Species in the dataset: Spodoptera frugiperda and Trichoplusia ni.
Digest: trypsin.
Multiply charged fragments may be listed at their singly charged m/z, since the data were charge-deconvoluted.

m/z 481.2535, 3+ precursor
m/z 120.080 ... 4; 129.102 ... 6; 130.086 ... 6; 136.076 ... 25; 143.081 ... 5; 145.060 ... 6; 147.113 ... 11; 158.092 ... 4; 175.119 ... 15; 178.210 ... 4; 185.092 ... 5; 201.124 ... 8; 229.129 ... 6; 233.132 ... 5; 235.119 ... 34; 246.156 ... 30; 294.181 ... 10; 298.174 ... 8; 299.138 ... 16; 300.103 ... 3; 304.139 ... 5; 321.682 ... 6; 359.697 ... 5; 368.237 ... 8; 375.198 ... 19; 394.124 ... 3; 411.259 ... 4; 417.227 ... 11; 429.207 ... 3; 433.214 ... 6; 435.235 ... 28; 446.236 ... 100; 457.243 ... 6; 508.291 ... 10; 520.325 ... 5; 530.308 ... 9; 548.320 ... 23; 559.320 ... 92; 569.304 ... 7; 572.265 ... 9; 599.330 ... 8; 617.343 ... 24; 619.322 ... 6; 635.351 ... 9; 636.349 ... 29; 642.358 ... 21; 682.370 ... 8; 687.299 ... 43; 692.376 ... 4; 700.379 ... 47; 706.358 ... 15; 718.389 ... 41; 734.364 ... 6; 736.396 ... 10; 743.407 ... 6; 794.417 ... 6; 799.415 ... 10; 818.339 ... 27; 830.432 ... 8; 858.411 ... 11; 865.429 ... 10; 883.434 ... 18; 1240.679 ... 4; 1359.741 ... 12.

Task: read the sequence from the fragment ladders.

The precursor's neutral mass is 1440.739 Da, given m/z 481.2535 and charge 3+.

y ions: C-terminus first, starting mass water plus a proton (19.018):
y1 175.119: +156.101 = R
y2 246.156: +71.037 = A
y3 375.198: +129.042 = E
y4 446.236: +71.038 = A
y5 559.320: +113.084 = L/I
y6 706.358: +147.038 = M(+15.99)
Whole peptide (MH+) minus the last y ion: 735.39 = a gap, not read here

Series: b; read from: N-terminus; start: a proton (1.007):
b2 235.119: +234.112 = a gap that may be A + Y, or F + S, or H + P (this step gives no order)
b4 435.235: +200.116 = a gap that may be L/I + S, or T + V (this step gives no order)
b5 548.320: +113.085 = L/I
b6 635.351: +87.031 = S
b7 736.396: +101.045 = T
b8 883.434: +147.038 = M(+15.99)

Result: [234.112][200.116]LSTM[Oxidation]LAEAR, incomplete where a mass is shown. L is written for L/I.

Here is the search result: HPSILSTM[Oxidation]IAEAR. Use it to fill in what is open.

234.112 Da is HP, whose residues add up to 234.112.
200.116 Da is SI, whose residues add up to 200.116.
Calculated mass 1440.739 Da; observed 1440.739 Da.

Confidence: 0.99
Annotated peaks:
158.092,y1-NH3
175.119,y1
185.092,internal PS
201.124,internal SI
229.129,y2-NH3
235.119,b2
246.156,y2
298.174,internal PSI
304.139,b3-H2O
359.697,b7-H2O 2+
375.198,y3
411.259,internal PSIL
417.227,b4-H2O
429.207,y4-NH3
433.214,b8-H2O 2+
435.235,b4
446.236,y4
520.325,a5
530.308,b5-H2O
548.320,b5
559.320,y5
617.343,b6-H2O
635.351,b6
642.358,y6-CH4SO
706.358,y6
718.389,b7-H2O
736.396,b7
743.407,y7-CH4SO
830.432,y8-CH4SO
865.429,b8-H2O
883.434,b8